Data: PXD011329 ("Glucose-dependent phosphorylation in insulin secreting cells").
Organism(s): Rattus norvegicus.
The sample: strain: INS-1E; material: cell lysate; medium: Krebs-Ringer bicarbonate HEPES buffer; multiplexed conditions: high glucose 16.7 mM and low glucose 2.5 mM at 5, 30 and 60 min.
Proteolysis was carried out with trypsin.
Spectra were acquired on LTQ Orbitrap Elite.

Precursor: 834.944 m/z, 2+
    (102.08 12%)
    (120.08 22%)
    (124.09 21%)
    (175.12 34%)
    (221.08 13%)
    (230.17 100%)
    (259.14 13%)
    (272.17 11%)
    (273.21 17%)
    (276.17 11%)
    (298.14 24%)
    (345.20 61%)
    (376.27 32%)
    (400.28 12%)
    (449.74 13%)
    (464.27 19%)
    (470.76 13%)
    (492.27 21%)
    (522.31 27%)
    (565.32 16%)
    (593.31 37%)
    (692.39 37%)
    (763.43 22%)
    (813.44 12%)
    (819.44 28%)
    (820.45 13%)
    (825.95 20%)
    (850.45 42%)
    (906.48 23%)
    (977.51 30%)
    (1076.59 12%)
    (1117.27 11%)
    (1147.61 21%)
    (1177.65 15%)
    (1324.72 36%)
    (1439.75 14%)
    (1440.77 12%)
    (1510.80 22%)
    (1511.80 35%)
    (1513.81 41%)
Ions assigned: [(175.12, "y1 +R"), (276.17, "y2 +T"), (522.31, "y4 +FV"), (819.44, "y7 +PAE"), (906.48, "y8 +S"), (977.51, "y9 +A"), (1076.59, "y10 +V"), (345.20, "b1 +(tmt)-D"), (492.27, "b2 +F"), (593.31, "b3 +T"), (692.39, "b4 +V"), (763.43, "b5 +A"), (850.45, "b6 +S"), (259.14, "y2-NH3"), (464.27, "a2"), (565.32, "a3"), (825.95, "p-H2O++"), (298.14, "int(PAE)"), (120.08, "immonium F"), (230.17, "intact tag")]
Peptide candidates: {"(tmt)-DFTVASPAEFVTR": "secure, 99%"}
Chemical formula: C73[13C]4H118N17[15N]O23
Monoisotopic mass: 1667.8722 Da
Bond coverage: 9 of 12
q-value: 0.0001
Precursor neutral mass: 1667.873 Da